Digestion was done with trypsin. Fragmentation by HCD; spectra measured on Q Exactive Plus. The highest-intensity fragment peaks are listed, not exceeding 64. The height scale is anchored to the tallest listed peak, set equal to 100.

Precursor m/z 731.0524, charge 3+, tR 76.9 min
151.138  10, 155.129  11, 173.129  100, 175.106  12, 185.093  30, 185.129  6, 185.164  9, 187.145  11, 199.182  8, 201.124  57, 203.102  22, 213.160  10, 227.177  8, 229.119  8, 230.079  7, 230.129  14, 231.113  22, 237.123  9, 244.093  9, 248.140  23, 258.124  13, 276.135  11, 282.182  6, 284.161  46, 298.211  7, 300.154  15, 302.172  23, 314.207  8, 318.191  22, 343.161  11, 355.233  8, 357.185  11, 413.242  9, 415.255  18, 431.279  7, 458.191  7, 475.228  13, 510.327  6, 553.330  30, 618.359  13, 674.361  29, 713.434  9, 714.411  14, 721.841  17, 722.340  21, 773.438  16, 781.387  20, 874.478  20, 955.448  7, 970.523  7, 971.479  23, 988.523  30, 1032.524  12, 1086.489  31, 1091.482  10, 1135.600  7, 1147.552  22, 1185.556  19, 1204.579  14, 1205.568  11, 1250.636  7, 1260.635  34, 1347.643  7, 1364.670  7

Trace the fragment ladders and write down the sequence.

The precursor ion at m/z 731.0524 carries charge 3+, so its neutral mass is 2190.135 Da.

The y ladder begins at 19.018 (water plus a proton) and is read from the C-terminus:
y1 155.129: +136.111 = K(+8.01)
y2 318.191: +163.062 = Y
y3 431.279: +113.088 = L/I
y5 674.361: +243.082 = perhaps D + Q, or E + N, or G + W (order unknown)
y6 773.438: +99.077 = V
y7 874.478: +101.040 = T
y8 988.523: +114.045 = N
y9 1135.600: +147.077 = F
y10 1250.636: +115.036 = D
y11 1364.670: +114.034 = N
Step from the final y ion to the whole peptide (MH+): 826.47 = an unassigned stretch

b ladder (N-terminus first), start = proton (1.007):
b2 203.102: +202.095 = perhaps A + M, or C + V, or T + T (order unknown)
b3 302.172: +99.070 = V
b4 415.255: +113.083 = L/I
b? 714.411: +299.156 = perhaps L/I + W (order unknown)

Between the cleavages of b 714.411 and y 1364.670, by the precursor mass: 113.07 = L/I

Result: [202.095 Da]VL[299.156 Da]LNDFNTV[243.082 Da]LYK[+8.0142], incomplete where a mass is shown. Mass does not tell L from I, so L stands for either.

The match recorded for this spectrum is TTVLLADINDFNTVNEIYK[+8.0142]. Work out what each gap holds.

The gap of 202.095 is TT, calculated 202.095.
The gap of 299.156 is LAD, calculated 299.148.
The gap of 243.082 is NE, calculated 243.086.
The peptide's calculated mass is 2190.130 Da.

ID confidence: confident, 99%
Peak annotations:
155.129 y1
175.106 a2
185.093 b2-H2O
203.102 b2
284.161 b3-H2O
302.172 b3
314.207 int TVL
318.191 y2
343.161 int DIN
413.242 int LLAD
415.255 b4
431.279 y3
458.191 int DIND
510.327 b5-H2O
674.361 y5
714.411 b7
773.438 y6
874.478 y7
970.523 y8-H2O
971.479 y8-NH3
988.523 y8
1135.600 y9
1250.636 y10
1347.643 y11-NH3
1364.670 y11